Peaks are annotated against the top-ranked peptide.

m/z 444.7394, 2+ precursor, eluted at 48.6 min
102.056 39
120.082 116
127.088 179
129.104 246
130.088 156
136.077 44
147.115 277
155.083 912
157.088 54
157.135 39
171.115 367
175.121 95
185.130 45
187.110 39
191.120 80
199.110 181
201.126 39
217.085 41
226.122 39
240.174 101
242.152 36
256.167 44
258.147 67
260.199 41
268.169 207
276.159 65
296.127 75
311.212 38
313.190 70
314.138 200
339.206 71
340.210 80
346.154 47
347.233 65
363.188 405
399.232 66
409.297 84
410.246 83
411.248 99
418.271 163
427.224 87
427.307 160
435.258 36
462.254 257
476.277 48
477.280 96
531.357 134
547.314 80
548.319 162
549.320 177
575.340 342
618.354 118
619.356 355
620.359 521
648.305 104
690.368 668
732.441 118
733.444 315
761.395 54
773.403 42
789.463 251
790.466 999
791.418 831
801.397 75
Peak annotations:
  791.418 y7
  690.368 y6
  363.188 y3
  171.115 a2
  575.340 y5
  462.254 y4
  314.138 b3
  199.110 b2
  175.121 y1
  427.224 b4
  296.127 b3-H2O
  346.154 y3-NH3
  773.403 y7-H2O
First choice: PTDLVGMR
ID confidence: 0.99
Calculated monoisotopic mass: 887.4535 Da
Error: +12.1 ppm
Cleavages seen: 6 of 7
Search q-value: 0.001
Observed mass: 887.464 Da
Peptide ends: one end was not made by the enzyme
Residues whose order the peaks leave open: G6-M7

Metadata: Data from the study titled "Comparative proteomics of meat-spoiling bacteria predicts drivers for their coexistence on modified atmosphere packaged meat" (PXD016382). Sample details: material: bacterial cells; medium: meat simulation medium; time: exponential growth phase. The protease here was trypsin. Instrument: Q Exactive HF-X; fragmentation: HCD.